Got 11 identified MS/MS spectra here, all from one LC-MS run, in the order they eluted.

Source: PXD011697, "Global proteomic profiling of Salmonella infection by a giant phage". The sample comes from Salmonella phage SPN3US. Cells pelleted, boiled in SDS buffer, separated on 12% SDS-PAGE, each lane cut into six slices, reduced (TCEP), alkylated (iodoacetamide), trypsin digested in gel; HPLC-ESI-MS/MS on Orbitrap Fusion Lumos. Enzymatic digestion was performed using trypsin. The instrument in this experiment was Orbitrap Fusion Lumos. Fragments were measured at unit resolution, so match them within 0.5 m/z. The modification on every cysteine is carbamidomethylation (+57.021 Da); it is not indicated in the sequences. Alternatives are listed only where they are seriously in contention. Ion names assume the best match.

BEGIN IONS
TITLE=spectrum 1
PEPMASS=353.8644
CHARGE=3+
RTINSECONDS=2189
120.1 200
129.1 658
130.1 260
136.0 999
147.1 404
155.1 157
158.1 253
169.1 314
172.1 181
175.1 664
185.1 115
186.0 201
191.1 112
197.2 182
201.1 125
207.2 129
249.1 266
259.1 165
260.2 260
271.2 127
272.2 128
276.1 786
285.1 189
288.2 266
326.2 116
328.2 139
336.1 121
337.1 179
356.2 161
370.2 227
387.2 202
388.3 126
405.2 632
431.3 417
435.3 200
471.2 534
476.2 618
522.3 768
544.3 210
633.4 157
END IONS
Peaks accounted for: 175.1 is y(1) +R; 276.1 is y(2) +T; 405.2 is y(3) +E; 476.2 is y(4) +A; 129.1 is b(3)^2 +KAG; 356.2 is b(4) +V; 471.2 is b(5) +D; 158.1 is y(1)-17; 259.1 is y(2)-17; 387.2 is y(3)-18; 172.1 is a(2); 328.2 is b(7)^2 or a(4)
Putative peptide: KAGVDLAETR
Assignment confidence: 0.99
Error: -0.6 ppm
Precursor neutral mass: 1058.571 Da

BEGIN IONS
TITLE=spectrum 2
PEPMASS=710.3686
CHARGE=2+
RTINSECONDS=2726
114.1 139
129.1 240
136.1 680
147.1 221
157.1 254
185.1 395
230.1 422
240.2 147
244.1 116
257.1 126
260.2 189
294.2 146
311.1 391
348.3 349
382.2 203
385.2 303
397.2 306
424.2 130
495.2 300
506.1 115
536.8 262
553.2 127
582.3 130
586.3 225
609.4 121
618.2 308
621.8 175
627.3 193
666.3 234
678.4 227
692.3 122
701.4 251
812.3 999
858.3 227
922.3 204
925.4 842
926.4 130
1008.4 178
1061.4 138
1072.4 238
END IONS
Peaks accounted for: 147.1 is y(1) +K; 260.2 is y(2) +L; 397.2 is y(3) +H; 627.3 is y(5) +TE; 812.3 is y(7) +GQ; 925.4 is y(8) +L; 1072.4 is y(9) +M[Oxidation]; 536.8 is y(9)^2; 618.2 is y(10)^2 +Y; 185.1 is b(2) +IA; 348.3 is b(3) +Y; 495.2 is b(4) +M[Oxidation]; 129.1 is y(1)-18; 157.1 is a(2); 609.4 is y(5)-18 or y(10)-18^2; 701.4 is p-18^2; 136.1 is Imm-Y; 926.4 is y(8) M+1
Putative peptide: IAYM[Oxidation]LGQTEHLK
Assignment confidence: 0.99
Error: -0.1 ppm
Precursor neutral mass: 1418.723 Da

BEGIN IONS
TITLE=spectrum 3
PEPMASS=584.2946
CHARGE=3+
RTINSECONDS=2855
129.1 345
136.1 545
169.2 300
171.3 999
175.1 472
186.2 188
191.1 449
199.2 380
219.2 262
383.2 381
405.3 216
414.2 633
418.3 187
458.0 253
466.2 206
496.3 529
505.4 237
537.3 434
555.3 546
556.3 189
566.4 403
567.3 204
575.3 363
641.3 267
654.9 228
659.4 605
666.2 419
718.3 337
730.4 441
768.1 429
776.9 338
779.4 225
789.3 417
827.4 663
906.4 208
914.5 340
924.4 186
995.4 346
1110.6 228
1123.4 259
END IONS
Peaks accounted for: 175.1 is y(1) +R; 383.2 is y(3) +AH; 496.3 is y(4) +L; 659.4 is y(5) +Y; 730.4 is y(6) +A; 827.4 is y(7) +P; 414.2 is y(7)^2; 914.5 is y(8) +S; 458.0 is y(8)^2; 1110.6 is y(10) +PV; 718.3 is y(13)^2 +SHT; 219.2 is b(2) +M[Oxidation]A; 641.3 is b(6); 924.4 is b(9) +PVS; 789.3 is b(15)^2; 906.4 is b(9)-18; 191.1 is a(2); 136.1 is Imm-Y
Putative peptide: M[Oxidation]APSHTPVSPAYLAHR
Assignment confidence: 0.99
Error: -0.1 ppm
Precursor neutral mass: 1749.862 Da

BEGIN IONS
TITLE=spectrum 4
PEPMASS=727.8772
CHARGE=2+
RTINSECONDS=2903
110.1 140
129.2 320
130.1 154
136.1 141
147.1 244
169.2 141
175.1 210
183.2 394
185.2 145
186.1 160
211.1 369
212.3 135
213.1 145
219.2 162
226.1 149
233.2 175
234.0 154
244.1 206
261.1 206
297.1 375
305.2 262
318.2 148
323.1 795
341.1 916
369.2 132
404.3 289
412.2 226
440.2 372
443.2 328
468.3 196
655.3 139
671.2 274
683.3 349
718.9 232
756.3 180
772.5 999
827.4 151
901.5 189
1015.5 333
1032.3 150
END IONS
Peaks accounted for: 147.1 is y(1) +K; 305.2 is y(3) +AS; 404.3 is y(4) +V; 772.5 is y(8); 901.5 is y(9) +E; 1015.5 is y(10) +N; 213.1 is b(2) +[Gln->pyro-Glu]-QT; 341.1 is b(3) +Q; 440.2 is b(4) +V; 683.3 is b(6) +NE; 129.2 is y(1)-18; 323.1 is b(3)-18; 185.2 is a(2); 412.2 is a(4); 655.3 is a(6); 718.9 is p-18^2
Putative peptide: [Gln->pyro-Glu]-QTQVNEPGTIVASK
Assignment confidence: 0.99
Error: -1.0 ppm
Precursor neutral mass: 1453.740 Da

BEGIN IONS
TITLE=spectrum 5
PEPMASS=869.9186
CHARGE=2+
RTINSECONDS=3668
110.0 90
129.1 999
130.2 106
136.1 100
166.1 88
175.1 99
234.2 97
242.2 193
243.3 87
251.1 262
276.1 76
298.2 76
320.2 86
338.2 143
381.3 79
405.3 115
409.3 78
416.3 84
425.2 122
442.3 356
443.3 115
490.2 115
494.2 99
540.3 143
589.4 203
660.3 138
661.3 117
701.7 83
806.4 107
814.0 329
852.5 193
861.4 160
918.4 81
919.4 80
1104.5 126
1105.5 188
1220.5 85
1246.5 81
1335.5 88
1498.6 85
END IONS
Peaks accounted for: 175.1 is y(1) +R; 442.3 is y(4) +PLG; 589.4 is y(5) +F; 660.3 is y(6) +A; 918.4 is y(8) +EE; 1104.5 is y(10) +GE; 242.2 is b(2) +IK; 405.3 is b(3) +Y; 540.3 is b(9)^2; 425.2 is y(4)-17; 136.1 is Imm-Y; 443.3 is y(4) M+1
Putative peptide: IKYDDGEEEAFPLGR
Assignment confidence: 0.98
Error: +1.0 ppm
Precursor neutral mass: 1737.823 Da

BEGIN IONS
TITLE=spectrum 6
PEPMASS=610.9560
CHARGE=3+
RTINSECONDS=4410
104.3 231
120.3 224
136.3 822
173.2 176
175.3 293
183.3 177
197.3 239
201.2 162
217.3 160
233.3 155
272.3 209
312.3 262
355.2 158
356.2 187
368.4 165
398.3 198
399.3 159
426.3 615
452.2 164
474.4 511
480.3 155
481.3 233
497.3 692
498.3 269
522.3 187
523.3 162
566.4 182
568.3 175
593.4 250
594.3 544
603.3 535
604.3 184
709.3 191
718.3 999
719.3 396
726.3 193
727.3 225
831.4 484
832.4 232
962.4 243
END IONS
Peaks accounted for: 175.3 is y(1) +R; 474.4 is y(4) +GLE; 603.3 is y(5) +E; 718.3 is y(6) +D; 831.4 is y(7) +L; 962.4 is y(8) +M; 201.2 is b(2) +EA; 568.3 is b(6); 452.2 is b(5)-17; 426.3 is b(9)-18^2; 604.3 is y(5) M+1; 719.3 is y(6) M+1; 832.4 is y(7) M+1
Putative peptide: EAPNGVATEMLDEGLER
Assignment confidence: 0.99
Error: -0.2 ppm
Precursor neutral mass: 1829.846 Da

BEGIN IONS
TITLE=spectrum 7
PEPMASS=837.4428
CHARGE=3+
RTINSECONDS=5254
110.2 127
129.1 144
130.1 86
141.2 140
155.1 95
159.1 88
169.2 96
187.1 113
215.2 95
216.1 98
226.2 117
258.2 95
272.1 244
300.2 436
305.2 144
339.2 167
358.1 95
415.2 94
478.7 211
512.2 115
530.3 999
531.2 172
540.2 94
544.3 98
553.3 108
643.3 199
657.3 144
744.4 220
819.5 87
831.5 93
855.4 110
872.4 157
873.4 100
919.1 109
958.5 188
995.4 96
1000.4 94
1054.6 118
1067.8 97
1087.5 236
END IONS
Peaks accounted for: 305.2 is y(3) +GTK; 530.3 is y(5) +PQ; 643.3 is y(6) +L; 744.4 is y(7) +T; 872.4 is y(8) +Q; 1000.4 is y(9) +Q; 1087.5 is y(10) +S; 544.3 is y(10)^2; 300.2 is b(2) +LW; 657.3 is b(5) +LDE; 995.4 is b(8) +PLQ; 129.1 is y(1)-18; 415.2 is y(4)-18; 512.2 is y(5)-18; 855.4 is y(8)-17; 272.1 is a(2); 831.5 is p-18^3; 159.1 is Imm-W; 531.2 is y(5) M+1; 873.4 is y(8) M+1
Putative peptide: LWLDEPLQVDTLSQQTLPQGTK
Assignment confidence: 0.90
Error: +0.1 ppm
Precursor neutral mass: 2509.307 Da

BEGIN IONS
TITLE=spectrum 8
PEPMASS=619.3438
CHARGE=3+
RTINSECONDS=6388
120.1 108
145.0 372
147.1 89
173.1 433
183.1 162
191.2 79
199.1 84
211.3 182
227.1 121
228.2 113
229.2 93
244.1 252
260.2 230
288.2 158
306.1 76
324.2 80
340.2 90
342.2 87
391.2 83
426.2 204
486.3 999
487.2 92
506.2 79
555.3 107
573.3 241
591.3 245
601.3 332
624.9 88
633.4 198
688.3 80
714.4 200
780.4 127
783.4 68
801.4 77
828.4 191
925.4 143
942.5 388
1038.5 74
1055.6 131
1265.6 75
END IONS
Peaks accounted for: 147.1 is y(1) +K; 260.2 is y(2) +L; 486.3 is y(4) +PE; 601.3 is y(5) +D; 714.4 is y(6) +L; 828.4 is y(7) +N; 942.5 is y(8) +N; 1055.6 is y(9) +L; 1265.6 is y(11) +PL; 633.4 is y(11)^2; 173.1 is b(2) +TA; 244.1 is b(3) +A; 391.2 is b(4) +F; 591.3 is b(6) +SL; 688.3 is b(7) +P; 801.4 is b(8) +L; 925.4 is y(8)-17; 1038.5 is y(9)-17; 227.1 is b(3)-17; 573.3 is b(6)-18; 783.4 is b(8)-18; 145.0 is a(2); 120.1 is Imm-F; 487.2 is y(4) M+1
Putative peptide: TAAFSLPLLNNLDPELK
Assignment confidence: 0.99
Error: +0.2 ppm
Precursor neutral mass: 1855.010 Da

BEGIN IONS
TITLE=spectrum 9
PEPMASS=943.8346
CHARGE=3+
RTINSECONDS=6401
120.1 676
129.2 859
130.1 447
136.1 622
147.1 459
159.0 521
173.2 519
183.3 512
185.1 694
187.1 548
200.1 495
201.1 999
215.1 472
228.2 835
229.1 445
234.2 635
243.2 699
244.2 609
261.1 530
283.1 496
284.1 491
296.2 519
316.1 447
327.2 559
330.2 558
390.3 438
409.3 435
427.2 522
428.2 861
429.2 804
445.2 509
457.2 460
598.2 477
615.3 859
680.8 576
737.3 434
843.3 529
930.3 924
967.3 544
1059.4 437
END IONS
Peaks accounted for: 147.1 is y(1) +K; 234.2 is y(2) +S; 615.3 is y(6); 843.3 is y(9) +GGN; 930.3 is y(10) +S; 1059.4 is y(11) +E; 200.1 is b(3) +AGA; 457.2 is b(5) +AW; 680.8 is b(14)^2; 737.3 is b(15)^2 +I; 159.0 is Imm-W
Putative peptide: AGAAWGVDPHLITAIIAIESGGNPNAVSK
Assignment confidence: 0.90
Error: -0.0 ppm
Precursor neutral mass: 2828.482 Da

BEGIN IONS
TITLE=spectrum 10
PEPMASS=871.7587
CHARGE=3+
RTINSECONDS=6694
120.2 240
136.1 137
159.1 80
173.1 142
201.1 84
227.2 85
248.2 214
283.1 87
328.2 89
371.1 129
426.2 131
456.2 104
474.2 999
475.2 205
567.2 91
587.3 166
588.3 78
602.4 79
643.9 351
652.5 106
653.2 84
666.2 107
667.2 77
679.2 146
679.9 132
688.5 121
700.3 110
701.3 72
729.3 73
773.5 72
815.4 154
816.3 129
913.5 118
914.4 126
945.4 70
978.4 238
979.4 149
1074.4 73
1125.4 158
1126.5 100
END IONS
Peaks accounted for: 248.2 is y(2) +TK; 474.2 is y(4) +PE; 587.3 is y(5) +L; 700.3 is y(6) +L; 815.4 is y(7) +D; 978.4 is y(8) +Y; 201.1 is b(2) +SL; 729.3 is b(6); 945.4 is b(8) +SE; 1074.4 is b(9) +E; 602.4 is b(10)^2 +E; 653.2 is b(11)^2 +T; 688.5 is b(12)^2 +A; 456.2 is y(4)-18; 643.9 is b(11)-18^2; 679.2 is b(12)-18^2; 173.1 is a(2); 1125.4 is y(9) or y(19)^2; 136.1 is Imm-Y; 475.2 is y(4) M+1; 588.3 is y(5) M+1; 979.4 is y(8) M+1
Putative peptide: SLYDHLSEEETALFYDLLPETK
Assignment confidence: 0.99
Error: +0.3 ppm
Precursor neutral mass: 2612.254 Da

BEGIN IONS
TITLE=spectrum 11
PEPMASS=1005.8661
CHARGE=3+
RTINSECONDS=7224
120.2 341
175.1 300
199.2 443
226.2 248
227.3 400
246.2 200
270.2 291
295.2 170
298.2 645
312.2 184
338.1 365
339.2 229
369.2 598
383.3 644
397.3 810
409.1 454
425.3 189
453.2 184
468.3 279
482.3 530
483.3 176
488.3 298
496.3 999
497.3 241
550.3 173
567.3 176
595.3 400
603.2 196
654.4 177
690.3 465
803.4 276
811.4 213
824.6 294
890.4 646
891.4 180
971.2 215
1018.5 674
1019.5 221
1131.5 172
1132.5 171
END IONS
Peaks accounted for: 175.1 is y(1) +R; 246.2 is y(2) +A; 488.3 is y(4) +EL; 603.2 is y(5) +D; 690.3 is y(6) +S; 803.4 is y(7) +L; 890.4 is y(8) +S; 1018.5 is y(9) +Q; 1131.5 is y(10) +I; 227.3 is b(2) +LI; 298.2 is b(3) +A; 397.3 is b(4) +V; 496.3 is b(5) +V; 595.3 is b(6) +V; 199.2 is a(2); 270.2 is a(3); 369.2 is a(4); 468.3 is a(5); 120.2 is Imm-F; 497.3 is b(5) M+1; 891.4 is y(8) M+1; 1019.5 is y(9) M+1
Putative peptide: LIAVVVPQINNNM[Oxidation]FVDTIQSLSDELAR
Assignment confidence: 0.99
Error: +0.6 ppm
Precursor neutral mass: 3014.576 Da